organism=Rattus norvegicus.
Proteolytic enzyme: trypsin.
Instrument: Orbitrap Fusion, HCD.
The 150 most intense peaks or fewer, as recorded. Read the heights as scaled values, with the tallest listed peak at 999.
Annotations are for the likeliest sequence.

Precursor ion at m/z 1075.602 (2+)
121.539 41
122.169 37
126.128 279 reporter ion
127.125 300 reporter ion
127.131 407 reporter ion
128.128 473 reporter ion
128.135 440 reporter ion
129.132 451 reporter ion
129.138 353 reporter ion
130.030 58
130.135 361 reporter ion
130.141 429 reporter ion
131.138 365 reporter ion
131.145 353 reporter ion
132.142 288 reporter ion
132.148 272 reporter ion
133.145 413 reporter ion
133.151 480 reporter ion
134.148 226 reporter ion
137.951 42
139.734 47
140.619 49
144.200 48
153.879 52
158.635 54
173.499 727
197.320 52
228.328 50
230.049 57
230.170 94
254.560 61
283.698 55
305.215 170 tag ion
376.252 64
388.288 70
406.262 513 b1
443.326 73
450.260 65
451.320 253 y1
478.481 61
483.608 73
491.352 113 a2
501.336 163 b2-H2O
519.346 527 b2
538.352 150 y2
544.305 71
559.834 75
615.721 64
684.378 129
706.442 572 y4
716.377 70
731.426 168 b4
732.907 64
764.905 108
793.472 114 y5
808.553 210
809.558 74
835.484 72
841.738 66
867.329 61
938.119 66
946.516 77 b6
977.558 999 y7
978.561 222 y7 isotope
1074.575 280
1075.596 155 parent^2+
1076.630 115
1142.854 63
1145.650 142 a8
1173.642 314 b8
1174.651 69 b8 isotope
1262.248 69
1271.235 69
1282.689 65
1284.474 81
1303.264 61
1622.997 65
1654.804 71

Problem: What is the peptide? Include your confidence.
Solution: [TMTpro]-TLPDSQQVPSSPASK[TMTpro], probability 99%

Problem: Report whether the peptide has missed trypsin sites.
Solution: No missed cleavages.

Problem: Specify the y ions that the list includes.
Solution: y1, y2, y4, y5 and y7.